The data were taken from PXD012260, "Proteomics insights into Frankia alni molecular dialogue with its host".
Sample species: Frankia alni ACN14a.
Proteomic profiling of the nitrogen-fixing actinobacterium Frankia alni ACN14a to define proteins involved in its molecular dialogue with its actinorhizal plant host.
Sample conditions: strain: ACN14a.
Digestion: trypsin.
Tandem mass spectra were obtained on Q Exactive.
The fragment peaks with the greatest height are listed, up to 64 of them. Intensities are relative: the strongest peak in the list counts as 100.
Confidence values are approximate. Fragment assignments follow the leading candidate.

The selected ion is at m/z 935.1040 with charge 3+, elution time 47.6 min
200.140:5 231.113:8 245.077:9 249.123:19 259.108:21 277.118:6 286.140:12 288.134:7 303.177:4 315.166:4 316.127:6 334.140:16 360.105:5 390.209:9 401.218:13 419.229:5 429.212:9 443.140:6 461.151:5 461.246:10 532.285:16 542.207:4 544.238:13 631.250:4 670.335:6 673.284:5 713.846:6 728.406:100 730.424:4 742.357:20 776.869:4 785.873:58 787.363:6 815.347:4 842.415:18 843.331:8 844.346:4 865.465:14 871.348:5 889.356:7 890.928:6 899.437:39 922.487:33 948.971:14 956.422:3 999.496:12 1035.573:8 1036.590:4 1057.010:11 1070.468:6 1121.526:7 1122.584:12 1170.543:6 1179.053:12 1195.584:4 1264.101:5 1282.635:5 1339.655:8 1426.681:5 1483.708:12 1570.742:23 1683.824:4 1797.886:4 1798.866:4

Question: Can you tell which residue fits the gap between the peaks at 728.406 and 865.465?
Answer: The gap amounts to 137.059; the matching residue is histidine (H) at residue mass 137.059.

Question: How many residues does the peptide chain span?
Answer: A total of 28 residues.

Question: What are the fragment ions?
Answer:
ion	m/z
internal DE	245.08
a2+	249.12
b2-H2O+	259.11
b2+	277.12
internal GLD	286.14
y3+	303.18
internal TVN	315.17
b3-H2O+	316.13
b3+	334.14
internal DED	360.11
y4+	390.21
b4-H2O+	429.21
internal DEDT	461.15
y5+	461.25
y6+	532.29
b5-H2O+	544.24
y14++	670.34
b6-H2O+	673.28
y15++	713.85
y8+	728.41
y16++	742.36
y17-H2O++	776.87
y17++	785.87
y18++	842.42
y9+	865.47
b8-H2O+	889.36
y19-NH3++	890.93
y19++	899.44
y10+	922.49
y20++	948.97
y21++	999.50
y11+	1035.57
y22++	1057.01
y23++	1121.53
y24++	1179.05
y26++	1264.10
y13+	1282.64
y14+	1339.66
y15+	1426.68
y16+	1483.71
y17+	1570.74
y18+	1683.82

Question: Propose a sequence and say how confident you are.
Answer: EFGLDEDTVNISGSGC[Carbamidomethyl]SLGHPVAASGAR
Estimated confidence: 0.99

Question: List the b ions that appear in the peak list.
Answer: b2 and b3.